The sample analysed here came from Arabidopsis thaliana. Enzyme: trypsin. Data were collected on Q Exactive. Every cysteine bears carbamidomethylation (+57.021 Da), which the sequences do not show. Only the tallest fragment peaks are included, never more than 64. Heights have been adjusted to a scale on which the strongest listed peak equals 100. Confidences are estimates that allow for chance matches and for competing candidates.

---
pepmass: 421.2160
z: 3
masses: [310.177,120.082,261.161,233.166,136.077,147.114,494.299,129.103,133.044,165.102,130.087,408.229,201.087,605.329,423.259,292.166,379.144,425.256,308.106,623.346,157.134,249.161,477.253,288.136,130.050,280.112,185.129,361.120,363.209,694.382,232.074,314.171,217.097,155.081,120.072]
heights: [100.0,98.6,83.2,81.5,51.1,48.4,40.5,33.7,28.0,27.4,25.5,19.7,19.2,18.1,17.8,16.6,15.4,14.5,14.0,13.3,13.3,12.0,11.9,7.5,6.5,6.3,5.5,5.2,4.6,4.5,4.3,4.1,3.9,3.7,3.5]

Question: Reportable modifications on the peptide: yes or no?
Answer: Nope.

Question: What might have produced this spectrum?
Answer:
1. FLFCAEAIYK: 99%

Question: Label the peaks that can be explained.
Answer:
310.177  y2
120.082  F immonium
261.161  b2
233.166  a2
136.077  Y immonium
147.114  y1
494.299  y4
129.103  y1-18
133.044  C(cam) immonium
130.087  y1-17
408.229  b3
201.087  AE internal
605.329  y5-18
423.259  y3
292.166  y2-18
379.144  FCA internal
308.106  FC internal
623.346  y5
157.134  AI-28 internal
280.112  FC-28 internal
185.129  AI internal
361.120  CAE internal
694.382  y6
232.074  CA internal
314.171  EAI internal

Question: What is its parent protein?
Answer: Ribulose bisphosphate carboxylase large chain (rbcL, O03042), residues 218 to 227.

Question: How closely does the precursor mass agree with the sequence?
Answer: theoretical_mz=421.2144; error=+3.9 ppm.